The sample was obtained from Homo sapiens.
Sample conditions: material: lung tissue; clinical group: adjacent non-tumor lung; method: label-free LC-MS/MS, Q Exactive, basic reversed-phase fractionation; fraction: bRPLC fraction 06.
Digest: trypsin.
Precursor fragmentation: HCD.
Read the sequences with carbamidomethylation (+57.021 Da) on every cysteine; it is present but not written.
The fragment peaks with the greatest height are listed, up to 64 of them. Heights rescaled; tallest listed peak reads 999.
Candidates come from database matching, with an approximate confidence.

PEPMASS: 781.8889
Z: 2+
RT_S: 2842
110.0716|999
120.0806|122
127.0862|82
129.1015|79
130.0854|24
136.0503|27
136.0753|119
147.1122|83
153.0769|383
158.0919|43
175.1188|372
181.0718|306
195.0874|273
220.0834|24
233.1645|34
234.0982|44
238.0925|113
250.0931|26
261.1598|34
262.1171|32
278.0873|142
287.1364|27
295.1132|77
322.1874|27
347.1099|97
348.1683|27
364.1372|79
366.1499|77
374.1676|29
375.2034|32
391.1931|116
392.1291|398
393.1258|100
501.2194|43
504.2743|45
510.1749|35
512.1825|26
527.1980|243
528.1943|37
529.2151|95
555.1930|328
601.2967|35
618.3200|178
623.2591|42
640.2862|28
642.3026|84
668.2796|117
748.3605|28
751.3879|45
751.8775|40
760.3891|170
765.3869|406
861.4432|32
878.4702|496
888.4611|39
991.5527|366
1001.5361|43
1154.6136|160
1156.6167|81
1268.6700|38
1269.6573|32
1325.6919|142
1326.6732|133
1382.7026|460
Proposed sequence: [Carbamyl]-HGGNYLLFNLSER
ID confidence: very high
Runners-up: none in contention
PTMs: carbamylation on the N-terminus
Theoretical neutral mass: 1561.7637 Da
Precursor mass error: -0.3 ppm
Bond coverage: 11 of 12
Peaks accounted for: 175.1188 (y1), 391.1931 (y3), 504.2743 (y4), 618.3200 (y5), 765.3869 (y6), 878.4702 (y7), 991.5527 (y8), 1154.6136 (y9), 1268.6700 (y10), 1325.6919 (y11), 1382.7026 (y12), 181.0718 (b1), 238.0925 (b2), 295.1132 (b3), 158.0919 (y1-NH3), 287.1364 (y2-NH3), 374.1676 (y3-NH3), 601.2967 (y5-NH3), 748.3605 (y6-NH3), 861.4432 (y7-NH3), 220.0834 (b2-H2O), 392.1291 (b4-NH3), 555.1930 (b5-NH3), 668.2796 (b6-NH3), 153.0769 (a1), 233.1645 (internal-LF-CO), 261.1598 (internal-LF), 262.1171 (internal-FN), 375.2034 (internal-LFN), 110.0716 (immonium H), 120.0806 (immonium F), 136.0753 (immonium Y)